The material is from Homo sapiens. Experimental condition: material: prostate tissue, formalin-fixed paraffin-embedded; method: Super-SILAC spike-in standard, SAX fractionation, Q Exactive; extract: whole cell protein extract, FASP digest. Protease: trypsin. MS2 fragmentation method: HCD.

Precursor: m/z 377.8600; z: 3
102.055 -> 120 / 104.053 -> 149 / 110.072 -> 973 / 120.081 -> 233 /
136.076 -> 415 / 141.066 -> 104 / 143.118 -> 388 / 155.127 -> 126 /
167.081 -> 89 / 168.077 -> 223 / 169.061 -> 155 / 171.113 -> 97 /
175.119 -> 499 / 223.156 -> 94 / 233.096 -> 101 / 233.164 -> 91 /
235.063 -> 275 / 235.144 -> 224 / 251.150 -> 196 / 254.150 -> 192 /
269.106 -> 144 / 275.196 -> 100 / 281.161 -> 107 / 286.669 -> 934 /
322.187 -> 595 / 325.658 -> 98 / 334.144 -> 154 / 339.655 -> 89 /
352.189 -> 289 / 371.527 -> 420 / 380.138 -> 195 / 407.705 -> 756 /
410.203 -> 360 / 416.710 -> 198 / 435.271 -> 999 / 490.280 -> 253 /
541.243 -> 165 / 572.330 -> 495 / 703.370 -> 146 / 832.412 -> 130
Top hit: QGIEMHLFR selected as M+1 (probable)
Mods: none
Molecular formula: C50H79N15O13S
Bonds covered: 6 of 8
Species: Homo sapiens
Neutral mass: 1130.558 Da (M+1 peak)
Residues whose order the peaks leave open: Q1-I3
Peak labels: [(102.06, "immonium E"), (104.05, "immonium M"), (110.07, "immonium H"), (120.08, "immonium F"), (143.12, "internal GI-CO"), (168.08, "b2-H2O"), (169.06, "b2-NH3"), (171.11, "internal GI"), (175.12, "y1"), (223.16, "internal HL-CO"), (251.15, "internal HL"), (269.11, "internal MH"), (281.16, "b3-H2O"), (286.67, "y4(2+)"), (322.19, "y2"), (339.66, "b6-H2O(2+)"), (352.19, "y5(2+)"), (371.53, "precursor-H2O(3+)"), (407.71, "y6-H2O(2+)"), (410.20, "b4-H2O"), (416.71, "y6(2+)"), (435.27, "y3"), (541.24, "b5-H2O"), (572.33, "y4"), (703.37, "y5"), (832.41, "y6")]